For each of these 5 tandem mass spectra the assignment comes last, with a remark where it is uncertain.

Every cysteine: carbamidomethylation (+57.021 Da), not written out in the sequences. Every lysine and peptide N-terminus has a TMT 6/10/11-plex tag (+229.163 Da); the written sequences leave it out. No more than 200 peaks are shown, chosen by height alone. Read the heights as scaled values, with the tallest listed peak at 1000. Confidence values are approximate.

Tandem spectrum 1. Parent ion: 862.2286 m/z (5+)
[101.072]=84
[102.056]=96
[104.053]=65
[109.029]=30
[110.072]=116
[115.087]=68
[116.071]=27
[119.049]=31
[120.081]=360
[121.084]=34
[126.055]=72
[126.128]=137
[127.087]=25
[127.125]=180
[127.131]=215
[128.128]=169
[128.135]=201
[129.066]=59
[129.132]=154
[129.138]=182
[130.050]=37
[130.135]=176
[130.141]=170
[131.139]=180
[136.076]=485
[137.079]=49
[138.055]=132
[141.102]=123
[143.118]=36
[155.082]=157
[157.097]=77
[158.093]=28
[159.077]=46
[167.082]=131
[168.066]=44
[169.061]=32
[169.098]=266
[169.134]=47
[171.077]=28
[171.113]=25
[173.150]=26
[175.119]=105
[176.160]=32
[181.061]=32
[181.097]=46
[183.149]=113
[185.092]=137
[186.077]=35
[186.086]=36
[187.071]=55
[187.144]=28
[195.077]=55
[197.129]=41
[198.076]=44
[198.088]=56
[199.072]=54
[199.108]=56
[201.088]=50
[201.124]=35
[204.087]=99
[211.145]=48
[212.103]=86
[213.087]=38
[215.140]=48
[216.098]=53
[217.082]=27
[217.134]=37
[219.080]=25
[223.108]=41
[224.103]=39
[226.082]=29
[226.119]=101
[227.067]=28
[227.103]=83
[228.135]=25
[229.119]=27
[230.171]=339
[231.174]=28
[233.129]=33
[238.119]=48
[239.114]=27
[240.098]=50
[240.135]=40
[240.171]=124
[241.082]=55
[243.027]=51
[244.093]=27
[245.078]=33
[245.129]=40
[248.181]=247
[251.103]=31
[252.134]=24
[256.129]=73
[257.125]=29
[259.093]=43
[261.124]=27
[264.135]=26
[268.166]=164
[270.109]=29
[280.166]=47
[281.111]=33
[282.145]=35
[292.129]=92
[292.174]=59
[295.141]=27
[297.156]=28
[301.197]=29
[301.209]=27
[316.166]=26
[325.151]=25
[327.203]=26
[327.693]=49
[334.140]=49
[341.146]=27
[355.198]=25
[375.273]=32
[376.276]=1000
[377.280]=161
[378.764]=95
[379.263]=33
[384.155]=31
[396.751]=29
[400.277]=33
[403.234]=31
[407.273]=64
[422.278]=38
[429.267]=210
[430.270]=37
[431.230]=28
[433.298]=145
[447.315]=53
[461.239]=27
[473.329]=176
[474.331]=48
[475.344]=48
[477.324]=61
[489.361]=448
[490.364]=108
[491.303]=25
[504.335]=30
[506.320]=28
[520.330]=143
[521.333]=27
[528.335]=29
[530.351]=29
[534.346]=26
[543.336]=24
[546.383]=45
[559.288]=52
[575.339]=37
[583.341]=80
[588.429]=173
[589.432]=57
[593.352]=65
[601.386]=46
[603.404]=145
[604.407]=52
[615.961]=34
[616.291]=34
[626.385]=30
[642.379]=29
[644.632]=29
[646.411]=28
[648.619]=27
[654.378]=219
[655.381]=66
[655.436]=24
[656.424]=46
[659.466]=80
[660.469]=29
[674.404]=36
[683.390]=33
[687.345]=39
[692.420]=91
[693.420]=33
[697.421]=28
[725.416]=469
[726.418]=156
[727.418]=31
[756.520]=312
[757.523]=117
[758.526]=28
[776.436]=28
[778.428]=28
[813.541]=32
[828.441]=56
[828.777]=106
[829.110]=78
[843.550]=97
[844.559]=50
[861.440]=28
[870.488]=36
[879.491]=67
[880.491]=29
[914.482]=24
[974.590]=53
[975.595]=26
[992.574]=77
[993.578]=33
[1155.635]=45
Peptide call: unknown

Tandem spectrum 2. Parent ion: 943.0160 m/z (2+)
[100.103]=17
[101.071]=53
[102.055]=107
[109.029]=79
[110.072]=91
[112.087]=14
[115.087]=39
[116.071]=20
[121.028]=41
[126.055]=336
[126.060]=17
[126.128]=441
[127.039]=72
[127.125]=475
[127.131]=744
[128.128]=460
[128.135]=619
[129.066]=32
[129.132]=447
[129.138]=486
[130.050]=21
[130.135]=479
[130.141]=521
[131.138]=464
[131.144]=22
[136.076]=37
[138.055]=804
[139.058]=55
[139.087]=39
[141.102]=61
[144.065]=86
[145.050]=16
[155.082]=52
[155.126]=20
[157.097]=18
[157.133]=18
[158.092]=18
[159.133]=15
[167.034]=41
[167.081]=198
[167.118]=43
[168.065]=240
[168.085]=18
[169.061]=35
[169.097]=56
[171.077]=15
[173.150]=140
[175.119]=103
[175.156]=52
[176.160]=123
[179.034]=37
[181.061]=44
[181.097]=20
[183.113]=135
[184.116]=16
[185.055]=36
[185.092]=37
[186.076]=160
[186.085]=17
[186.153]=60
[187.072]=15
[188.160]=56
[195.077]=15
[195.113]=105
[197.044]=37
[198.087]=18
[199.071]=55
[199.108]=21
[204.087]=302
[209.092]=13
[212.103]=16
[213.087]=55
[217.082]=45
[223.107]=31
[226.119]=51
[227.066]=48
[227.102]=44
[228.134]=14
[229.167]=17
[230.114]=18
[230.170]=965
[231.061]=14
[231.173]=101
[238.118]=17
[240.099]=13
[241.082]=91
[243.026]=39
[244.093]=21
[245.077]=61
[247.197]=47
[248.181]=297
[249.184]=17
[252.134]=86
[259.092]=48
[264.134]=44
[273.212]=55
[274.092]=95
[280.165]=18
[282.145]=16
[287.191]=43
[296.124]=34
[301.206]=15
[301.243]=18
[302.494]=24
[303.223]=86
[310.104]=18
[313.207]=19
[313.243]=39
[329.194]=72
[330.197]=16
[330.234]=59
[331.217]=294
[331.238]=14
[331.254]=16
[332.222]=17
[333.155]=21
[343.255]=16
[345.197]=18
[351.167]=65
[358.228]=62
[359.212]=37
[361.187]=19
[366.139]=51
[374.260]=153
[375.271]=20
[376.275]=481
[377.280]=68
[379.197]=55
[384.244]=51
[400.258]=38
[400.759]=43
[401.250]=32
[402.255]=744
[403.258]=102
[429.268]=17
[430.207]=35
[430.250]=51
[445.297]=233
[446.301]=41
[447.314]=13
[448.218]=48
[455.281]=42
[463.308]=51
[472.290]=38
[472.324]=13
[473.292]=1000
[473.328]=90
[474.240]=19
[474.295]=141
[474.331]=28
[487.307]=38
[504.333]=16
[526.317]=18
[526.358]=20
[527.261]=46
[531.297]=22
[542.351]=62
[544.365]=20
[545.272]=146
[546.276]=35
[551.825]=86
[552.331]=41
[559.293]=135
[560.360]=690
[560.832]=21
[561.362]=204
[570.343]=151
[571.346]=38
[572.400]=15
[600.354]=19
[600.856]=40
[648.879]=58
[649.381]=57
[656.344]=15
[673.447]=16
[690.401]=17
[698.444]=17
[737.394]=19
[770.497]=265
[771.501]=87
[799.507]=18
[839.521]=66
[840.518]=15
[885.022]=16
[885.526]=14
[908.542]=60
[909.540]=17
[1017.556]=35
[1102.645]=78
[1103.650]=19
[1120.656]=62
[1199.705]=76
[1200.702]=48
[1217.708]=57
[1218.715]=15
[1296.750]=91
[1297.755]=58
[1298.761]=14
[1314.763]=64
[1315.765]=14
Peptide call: TAAPPPPSS(ph)PLPSK
Conf.: fairly high
Not ruled out: TAAPPPPS(ph)SPLPSK [very low]
These differ only in where the modification sits.
Precursor mass error: +0.6 ppm; Bond coverage: 9 of 13
Fragment annotation for the first candidate:
376.275  y(1)
463.308  y(2)
560.360  y(3)
673.447  y(4)
770.497  y(5)
331.217  b(1)
402.255  b(2)
473.292  b(3)
570.343  b(4)
542.351  y(3)-18
839.521  y(6)-98
1120.656  y(9)-98
560.832  y(9)-98(2+)
1217.708  y(10)-98
1314.763  y(11)-98
384.244  b(2)-18
455.281  b(3)-18
1017.556  b(9)-98
303.223  a(1)
374.260  a(2)
445.297  a(3)
264.134  int. PPS-18
282.145  int. PPS
379.197  int. PPPS
230.170  whole tag
126.128  reporter ion
127.125  reporter ion
127.131  reporter ion
128.128  reporter ion
128.135  reporter ion
129.132  reporter ion
129.138  reporter ion
130.135  reporter ion
130.141  reporter ion
131.138  reporter ion
131.144  reporter ion
231.173  whole tag iso1
332.222  b(1) iso1
377.280  y(1) iso1
403.258  b(2) iso1
446.301  a(3) iso1
474.295  b(3) iso1
561.362  y(3) iso1
571.346  b(4) iso1
771.501  y(5) iso1
840.518  y(6)-98 iso1
1218.715  y(10)-98 iso1
1315.765  y(11)-98 iso1

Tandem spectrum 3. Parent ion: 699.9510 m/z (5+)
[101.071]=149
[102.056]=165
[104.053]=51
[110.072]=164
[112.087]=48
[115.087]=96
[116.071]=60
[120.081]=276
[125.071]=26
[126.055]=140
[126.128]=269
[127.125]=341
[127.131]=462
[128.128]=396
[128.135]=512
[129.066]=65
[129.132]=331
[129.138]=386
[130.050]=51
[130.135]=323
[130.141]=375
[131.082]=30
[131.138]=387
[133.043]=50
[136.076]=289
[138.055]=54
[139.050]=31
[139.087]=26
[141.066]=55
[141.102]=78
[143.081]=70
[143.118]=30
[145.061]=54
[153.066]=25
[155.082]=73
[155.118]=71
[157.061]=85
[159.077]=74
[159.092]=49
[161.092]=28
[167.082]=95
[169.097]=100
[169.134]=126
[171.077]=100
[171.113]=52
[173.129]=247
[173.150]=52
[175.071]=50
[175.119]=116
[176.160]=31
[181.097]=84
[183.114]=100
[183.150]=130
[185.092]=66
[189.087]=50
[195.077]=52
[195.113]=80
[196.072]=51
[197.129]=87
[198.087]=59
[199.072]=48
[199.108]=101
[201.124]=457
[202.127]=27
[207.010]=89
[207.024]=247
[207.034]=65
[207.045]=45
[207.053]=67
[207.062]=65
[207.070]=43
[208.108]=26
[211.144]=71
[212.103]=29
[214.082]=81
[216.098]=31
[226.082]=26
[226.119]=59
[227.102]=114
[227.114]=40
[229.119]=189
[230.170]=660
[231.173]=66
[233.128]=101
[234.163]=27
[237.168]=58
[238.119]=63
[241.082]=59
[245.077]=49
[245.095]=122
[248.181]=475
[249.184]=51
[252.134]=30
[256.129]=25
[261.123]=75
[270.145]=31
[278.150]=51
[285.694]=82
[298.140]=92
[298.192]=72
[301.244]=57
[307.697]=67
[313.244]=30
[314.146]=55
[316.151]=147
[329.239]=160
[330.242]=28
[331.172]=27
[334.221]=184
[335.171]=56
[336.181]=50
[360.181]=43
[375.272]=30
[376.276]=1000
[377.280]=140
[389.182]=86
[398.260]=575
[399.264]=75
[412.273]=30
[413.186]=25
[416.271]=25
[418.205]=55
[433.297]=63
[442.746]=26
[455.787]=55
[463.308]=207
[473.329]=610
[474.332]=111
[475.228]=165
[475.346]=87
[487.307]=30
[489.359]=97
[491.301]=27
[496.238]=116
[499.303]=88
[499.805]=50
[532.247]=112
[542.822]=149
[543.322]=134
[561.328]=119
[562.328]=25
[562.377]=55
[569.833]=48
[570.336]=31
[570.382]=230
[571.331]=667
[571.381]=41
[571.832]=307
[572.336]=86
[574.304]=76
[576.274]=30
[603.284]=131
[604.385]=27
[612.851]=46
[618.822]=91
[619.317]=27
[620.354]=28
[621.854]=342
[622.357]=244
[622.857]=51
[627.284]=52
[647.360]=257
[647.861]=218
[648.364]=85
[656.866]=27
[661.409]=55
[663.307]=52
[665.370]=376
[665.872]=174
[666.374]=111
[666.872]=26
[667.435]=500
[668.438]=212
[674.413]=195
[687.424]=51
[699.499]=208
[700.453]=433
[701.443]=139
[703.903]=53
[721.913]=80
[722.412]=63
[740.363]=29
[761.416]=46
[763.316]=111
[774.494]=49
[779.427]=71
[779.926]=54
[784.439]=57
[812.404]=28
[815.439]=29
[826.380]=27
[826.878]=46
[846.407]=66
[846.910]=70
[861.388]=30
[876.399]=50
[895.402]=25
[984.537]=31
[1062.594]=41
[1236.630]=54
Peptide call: VS(ph)PFGLRTS(ph)PYGSSLDLSTGSSSRPPPK
Conf.: fairly high
Not ruled out: VS(ph)PFGLRT(ph)SPYGSSLDLSTGSSSRPPPK [very low]
These differ only in where the modification sits.
Precursor mass error: -1.9 ppm; Bond coverage: 17 of 27
Fragment annotation for the first candidate:
376.276  y(1)
473.329  y(2)
237.168  y(2)(2+)
570.382  y(3)
285.694  y(3)(2+)
667.435  y(4)
334.221  y(4)(2+)
412.273  y(5)(2+)
455.787  y(6)(2+)
499.303  y(7)(2+)
542.822  y(8)(2+)
571.331  y(9)(2+)
621.854  y(10)(2+)
665.370  y(11)(2+)
721.913  y(12)(2+)
779.427  y(13)(2+)
329.239  b(1)
496.238  b(2)
740.363  b(4)
826.380  b(12)(2+)
612.851  y(10)-18(2+)
398.260  b(2)-98
1236.630  b(9)-98
618.822  b(9)-98(2+)
861.388  b(13)-17(2+)
301.244  a(1)
131.082  int. TG-28
141.066  int. TG-18
143.118  int. GL-28
145.061  int. GS
157.061  int. SS-18
159.077  int. TG
161.092  int. ST-28
171.077  int. ST-18
171.113  int. GL
173.129  int. SL-28
175.071  int. SS
183.114  int. SL-18
189.087  int. ST
195.113  int. PP
201.124  int. SL
229.119  int. LD
233.128  int. PY-28
261.123  int. PY
298.140  int. SLD-18
316.151  int. SLD
331.172  int. SSR
418.205  int. SSSR
112.087  Imm-R-17
120.081  Imm-F
136.076  Imm-Y
230.170  whole tag
126.128  reporter ion
127.125  reporter ion
127.131  reporter ion
128.128  reporter ion
128.135  reporter ion
129.132  reporter ion
129.138  reporter ion
130.135  reporter ion
130.141  reporter ion
131.138  reporter ion
202.127  int. SL iso1
231.173  whole tag iso1
330.242  b(1) iso1
377.280  y(1) iso1
399.264  b(2)-98 iso1
474.332  y(2) iso1
499.805  y(7)(2+) iso1
543.322  y(8)(2+) iso1
571.381  y(3) iso1
571.832  y(9)(2+) iso1
572.336  y(9)(2+) iso2
619.317  b(9)-98(2+) iso1
622.357  y(10)(2+) iso1
622.857  y(10)(2+) iso2
665.872  y(11)(2+) iso1
666.374  y(11)(2+) iso2
666.872  y(11)(2+) iso3
668.438  y(4) iso1
722.412  y(12)(2+) iso1
779.926  y(13)(2+) iso1
826.878  b(12)(2+) iso1

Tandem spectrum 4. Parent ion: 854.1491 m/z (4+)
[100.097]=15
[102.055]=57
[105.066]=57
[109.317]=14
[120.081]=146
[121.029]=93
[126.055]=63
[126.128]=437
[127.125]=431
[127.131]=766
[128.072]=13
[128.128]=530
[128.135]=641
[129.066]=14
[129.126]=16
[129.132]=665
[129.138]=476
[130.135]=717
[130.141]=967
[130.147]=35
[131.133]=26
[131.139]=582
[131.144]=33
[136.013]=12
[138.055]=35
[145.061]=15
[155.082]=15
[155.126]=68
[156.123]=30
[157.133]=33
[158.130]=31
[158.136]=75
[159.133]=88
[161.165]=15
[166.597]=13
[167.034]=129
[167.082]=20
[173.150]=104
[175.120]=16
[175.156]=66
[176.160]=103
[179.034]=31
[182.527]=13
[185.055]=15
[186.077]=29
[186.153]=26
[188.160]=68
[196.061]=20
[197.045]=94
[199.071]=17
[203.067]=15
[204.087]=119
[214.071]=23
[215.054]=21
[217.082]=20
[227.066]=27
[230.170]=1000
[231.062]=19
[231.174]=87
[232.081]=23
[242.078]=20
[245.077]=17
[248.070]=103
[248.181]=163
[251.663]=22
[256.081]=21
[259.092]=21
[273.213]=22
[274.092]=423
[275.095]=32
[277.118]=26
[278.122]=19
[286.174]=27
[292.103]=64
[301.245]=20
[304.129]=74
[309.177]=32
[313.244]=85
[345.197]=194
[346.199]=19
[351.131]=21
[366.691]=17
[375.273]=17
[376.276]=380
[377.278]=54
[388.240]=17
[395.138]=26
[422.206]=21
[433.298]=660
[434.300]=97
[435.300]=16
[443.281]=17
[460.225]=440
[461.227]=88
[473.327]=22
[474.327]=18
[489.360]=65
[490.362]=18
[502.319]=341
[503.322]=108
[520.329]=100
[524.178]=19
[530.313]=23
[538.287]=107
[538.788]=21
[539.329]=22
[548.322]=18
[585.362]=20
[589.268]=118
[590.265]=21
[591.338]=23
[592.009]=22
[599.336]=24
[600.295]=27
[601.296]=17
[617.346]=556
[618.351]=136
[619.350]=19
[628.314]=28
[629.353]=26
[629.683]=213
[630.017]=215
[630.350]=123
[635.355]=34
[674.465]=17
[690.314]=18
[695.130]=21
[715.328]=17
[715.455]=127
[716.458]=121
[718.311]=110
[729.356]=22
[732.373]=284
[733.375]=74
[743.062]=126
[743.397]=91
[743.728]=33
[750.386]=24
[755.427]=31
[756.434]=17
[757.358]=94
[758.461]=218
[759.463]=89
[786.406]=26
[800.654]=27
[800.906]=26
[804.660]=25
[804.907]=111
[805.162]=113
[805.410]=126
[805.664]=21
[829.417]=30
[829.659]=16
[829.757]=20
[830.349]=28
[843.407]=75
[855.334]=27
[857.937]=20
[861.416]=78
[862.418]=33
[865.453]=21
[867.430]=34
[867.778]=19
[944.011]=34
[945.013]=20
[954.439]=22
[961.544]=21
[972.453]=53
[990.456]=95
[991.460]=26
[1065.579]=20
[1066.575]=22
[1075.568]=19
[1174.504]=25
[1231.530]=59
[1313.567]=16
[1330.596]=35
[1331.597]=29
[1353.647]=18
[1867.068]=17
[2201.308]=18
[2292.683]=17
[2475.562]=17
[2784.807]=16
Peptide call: DDEEKPKIEDVGS(ph)DEEDDS(ph)GK as its M+1 isotope
Conf.: high
Bond coverage: 13 of 20
Fragment annotation:
376.276  y(1)
433.298  y(2)
600.295  y(3)
715.328  y(4)
830.349  y(5)
345.197  b(1)
460.225  b(2)
589.268  b(3)
718.311  b(4)
1075.568  b(5)
538.287  b(5)(2+)
548.322  b(8)(3+)
591.338  b(9)(3+)
944.011  b(10)(2+)
629.683  b(10)(3+)
502.319  y(3)-98
251.663  y(3)-98(2+)
617.346  y(4)-98
309.177  y(4)-98(2+)
732.373  y(5)-98
366.691  y(5)-98(2+)
861.416  y(6)-98
990.456  y(7)-98
690.314  a(4)
203.067  int. DD-28
217.082  int. DE-28
227.066  int. DE-18
231.062  int. DD
245.077  int. DE
259.092  int. EE
102.055  Imm-E
230.170  whole tag
126.128  reporter ion
127.125  reporter ion
127.131  reporter ion
128.128  reporter ion
128.135  reporter ion
129.126  reporter ion
129.132  reporter ion
129.138  reporter ion
130.135  reporter ion
130.141  reporter ion
130.147  reporter ion
131.133  reporter ion
131.139  reporter ion
131.144  reporter ion
231.174  whole tag iso1
346.199  b(1) iso1
377.278  y(1) iso1
434.300  y(2) iso1
435.300  y(2) iso2
461.227  b(2) iso1
503.322  y(3)-98 iso1
538.788  b(5)(2+) iso1
590.265  b(3) iso1
601.296  y(3) iso1
618.351  y(4)-98 iso1
619.350  y(4)-98 iso2
630.017  b(10)(3+) iso1
630.350  b(10)(3+) iso2
733.375  y(5)-98 iso1
862.418  y(6)-98 iso1
991.460  y(7)-98 iso1

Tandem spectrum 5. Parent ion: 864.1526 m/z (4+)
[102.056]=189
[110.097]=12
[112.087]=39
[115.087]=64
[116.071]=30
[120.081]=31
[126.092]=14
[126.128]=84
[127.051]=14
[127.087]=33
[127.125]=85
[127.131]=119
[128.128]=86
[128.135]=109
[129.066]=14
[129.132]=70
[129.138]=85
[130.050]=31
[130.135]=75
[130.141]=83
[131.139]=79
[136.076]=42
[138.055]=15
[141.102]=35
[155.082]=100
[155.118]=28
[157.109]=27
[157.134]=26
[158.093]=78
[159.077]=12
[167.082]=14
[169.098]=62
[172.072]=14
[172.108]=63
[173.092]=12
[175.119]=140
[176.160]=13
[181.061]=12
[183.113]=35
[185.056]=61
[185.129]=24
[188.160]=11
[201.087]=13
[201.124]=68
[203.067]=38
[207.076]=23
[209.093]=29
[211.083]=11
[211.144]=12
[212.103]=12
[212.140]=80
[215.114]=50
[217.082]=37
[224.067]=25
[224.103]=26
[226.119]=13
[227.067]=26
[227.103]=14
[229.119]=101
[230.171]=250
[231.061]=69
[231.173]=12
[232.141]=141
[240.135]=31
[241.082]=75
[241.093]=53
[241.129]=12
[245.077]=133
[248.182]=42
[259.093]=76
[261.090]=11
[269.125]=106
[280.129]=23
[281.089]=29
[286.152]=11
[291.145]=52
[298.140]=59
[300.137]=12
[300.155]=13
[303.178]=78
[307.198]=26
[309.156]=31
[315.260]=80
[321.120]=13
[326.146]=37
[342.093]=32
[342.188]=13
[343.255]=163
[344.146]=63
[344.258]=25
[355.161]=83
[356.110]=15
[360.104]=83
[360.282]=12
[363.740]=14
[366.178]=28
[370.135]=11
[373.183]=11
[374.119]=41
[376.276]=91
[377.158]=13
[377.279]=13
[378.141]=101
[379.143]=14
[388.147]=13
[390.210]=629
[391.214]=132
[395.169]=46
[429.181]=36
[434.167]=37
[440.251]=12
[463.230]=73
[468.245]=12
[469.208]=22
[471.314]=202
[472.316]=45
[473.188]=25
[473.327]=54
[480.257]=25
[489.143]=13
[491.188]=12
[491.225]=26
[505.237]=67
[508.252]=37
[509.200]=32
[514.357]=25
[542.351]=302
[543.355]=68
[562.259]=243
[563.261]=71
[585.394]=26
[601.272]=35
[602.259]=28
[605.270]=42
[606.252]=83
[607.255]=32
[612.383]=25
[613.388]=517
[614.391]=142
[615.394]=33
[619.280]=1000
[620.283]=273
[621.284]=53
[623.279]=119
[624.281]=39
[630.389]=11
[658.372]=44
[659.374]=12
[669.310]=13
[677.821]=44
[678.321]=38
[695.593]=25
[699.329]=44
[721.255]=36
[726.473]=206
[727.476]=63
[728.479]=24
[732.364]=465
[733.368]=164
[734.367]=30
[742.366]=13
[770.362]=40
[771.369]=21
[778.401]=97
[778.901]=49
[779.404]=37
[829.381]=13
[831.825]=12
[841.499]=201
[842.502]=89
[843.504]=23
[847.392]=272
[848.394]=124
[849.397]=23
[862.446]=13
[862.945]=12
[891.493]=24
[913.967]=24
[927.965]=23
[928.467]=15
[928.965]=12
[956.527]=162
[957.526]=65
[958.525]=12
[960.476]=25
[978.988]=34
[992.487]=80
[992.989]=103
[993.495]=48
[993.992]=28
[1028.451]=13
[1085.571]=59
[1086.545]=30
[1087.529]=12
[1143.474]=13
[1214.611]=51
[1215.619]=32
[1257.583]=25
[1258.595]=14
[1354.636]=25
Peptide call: no reliable match

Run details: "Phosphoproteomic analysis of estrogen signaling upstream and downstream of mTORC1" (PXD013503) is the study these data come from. The sample was prepared from Homo sapiens. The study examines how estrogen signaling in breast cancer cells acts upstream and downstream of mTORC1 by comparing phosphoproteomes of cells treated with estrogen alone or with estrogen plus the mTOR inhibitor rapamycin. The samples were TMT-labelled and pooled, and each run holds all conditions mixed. Measurements were performed with Q Exactive as the instrument.